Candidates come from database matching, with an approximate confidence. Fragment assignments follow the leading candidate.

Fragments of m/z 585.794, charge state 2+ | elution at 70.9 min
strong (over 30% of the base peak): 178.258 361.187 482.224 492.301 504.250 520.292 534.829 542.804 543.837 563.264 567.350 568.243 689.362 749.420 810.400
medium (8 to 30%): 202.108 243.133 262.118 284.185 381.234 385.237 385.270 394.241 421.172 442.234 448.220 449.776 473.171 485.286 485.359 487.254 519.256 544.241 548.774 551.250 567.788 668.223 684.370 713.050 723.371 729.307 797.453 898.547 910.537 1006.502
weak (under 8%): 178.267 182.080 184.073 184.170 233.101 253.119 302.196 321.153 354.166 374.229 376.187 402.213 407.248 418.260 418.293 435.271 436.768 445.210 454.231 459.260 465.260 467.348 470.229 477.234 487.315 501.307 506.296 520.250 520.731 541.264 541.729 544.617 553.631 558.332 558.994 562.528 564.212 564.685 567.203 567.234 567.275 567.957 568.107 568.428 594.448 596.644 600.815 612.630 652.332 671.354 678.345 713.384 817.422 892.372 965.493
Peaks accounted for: 253.119 y_2 +SF | 354.166 y_3 +T | 482.224 y_4 +Q | 652.332 y_6 +GI | 723.371 y_7 +A | 810.400 y_8 +S | 262.118 b_2 +NF | 361.187 b_3 +V | 448.220 b_4 +S | 519.256 b_5 +A | 689.362 b_7 +GI | 817.422 b_8 +Q | 671.354 b_7-H2O
Putative peptide: NFVSAGIQTSF - 0.99
Matched intensity: 16%
Backbone bonds with an ion: 7 of 10
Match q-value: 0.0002
Species: Homo sapiens
Observed mass: 1169.573 Da

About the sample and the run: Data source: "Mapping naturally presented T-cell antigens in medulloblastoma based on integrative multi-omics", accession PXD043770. Material from Homo sapiens was analysed. Sample details: material: brain tumor tissue; clinical group: medulloblastoma; extract: HLA class I immunoprecipitation (W6/32). These peptides were analyzed without prior protease digestion. Recorded with CID fragmentation (instrument: Orbitrap Fusion Lumos).